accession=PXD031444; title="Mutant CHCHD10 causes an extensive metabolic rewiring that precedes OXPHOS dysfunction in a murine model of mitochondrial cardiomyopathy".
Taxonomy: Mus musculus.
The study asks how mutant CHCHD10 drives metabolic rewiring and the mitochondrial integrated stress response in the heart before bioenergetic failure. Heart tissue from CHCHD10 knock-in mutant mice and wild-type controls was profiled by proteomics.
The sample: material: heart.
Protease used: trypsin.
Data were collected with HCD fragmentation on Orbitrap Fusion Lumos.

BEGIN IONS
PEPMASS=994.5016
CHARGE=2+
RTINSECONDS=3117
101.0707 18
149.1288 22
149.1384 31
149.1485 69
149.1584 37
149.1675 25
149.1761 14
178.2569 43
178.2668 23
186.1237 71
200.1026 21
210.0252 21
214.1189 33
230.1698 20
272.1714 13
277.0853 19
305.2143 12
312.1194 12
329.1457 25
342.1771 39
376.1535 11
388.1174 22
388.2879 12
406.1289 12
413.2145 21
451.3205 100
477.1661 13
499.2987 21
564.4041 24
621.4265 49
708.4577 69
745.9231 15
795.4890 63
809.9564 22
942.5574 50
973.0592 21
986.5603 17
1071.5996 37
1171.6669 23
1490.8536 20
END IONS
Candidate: NVQAEEM(ox)VEFSSGLK(tmtpro) (99%)
Modifications: oxidation on M7 and a TMTpro tag on K15 | Theoretical neutral mass: 1986.9893 Da | Bond coverage: 10 of 14 | Source protein: ATP synthase F(1) complex subunit alpha, mitochondrial (Atp5f1a, Q03265) | Position in protein: 89-103 | Precursor neutral mass: 1986.989 Da | Order not shown by the fragments: N1-V2, E5-V8
Matched peaks: 101.0707 = imm(Q), 186.1237 = a2, 200.1026 = internal QA, 214.1189 = b2, 277.0853 = internal EM(ox), 305.2143 = cleaved tag, 329.1457 = internal QAE, 342.1771 = b3, 376.1535 = internal EM(ox)V, 388.1174 = internal EEM(ox)-H2O, 406.1289 = internal EEM(ox), 413.2145 = b4, 451.3205 = y1, 477.1661 = internal AEEM(ox), 564.4041 = y2, 621.4265 = y3, 708.4577 = y4, 795.4890 = y5, 942.5574 = y6, 1071.5996 = y7